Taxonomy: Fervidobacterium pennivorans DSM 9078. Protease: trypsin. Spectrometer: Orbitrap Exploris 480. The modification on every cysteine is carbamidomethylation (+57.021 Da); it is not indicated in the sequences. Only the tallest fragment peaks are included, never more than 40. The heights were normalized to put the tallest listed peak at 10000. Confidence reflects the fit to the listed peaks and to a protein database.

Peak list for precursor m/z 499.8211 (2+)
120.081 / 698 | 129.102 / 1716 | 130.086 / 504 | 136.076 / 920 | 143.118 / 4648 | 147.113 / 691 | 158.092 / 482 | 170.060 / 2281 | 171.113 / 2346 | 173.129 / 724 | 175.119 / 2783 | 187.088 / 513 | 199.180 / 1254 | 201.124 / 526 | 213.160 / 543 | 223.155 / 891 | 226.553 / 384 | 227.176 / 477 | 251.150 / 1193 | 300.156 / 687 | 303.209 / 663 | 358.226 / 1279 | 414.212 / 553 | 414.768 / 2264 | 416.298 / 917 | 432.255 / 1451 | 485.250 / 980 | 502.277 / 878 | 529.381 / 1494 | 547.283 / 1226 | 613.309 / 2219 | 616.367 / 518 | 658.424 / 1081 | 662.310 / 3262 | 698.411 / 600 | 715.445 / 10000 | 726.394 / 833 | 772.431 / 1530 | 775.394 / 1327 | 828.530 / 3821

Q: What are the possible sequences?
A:
1) GLIGEILKR	confident, 99%

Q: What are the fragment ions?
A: 175.119 [y1]; 416.298 [y3]; 529.381 [y4]; 658.424 [y5]; 715.445 [y6]; 358.226 [y6++]; 828.530 [y7]; 414.768 [y7++]; 171.113 [b2]; 158.092 [y1-NH3]; 143.118 [a2]; 199.180 [internal LI-CO]; 227.176 [internal LI]; 300.156 [internal IGE]

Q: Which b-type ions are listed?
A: b2.

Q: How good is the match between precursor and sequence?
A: Expected m/z 499.8215; deviation -0.8 ppm.

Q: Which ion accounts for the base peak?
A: m/z 715.445 = y6; the last 6 residues (GEILKR), charge 1+.

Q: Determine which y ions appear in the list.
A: y1, y3, y4, y5, y6 and y7.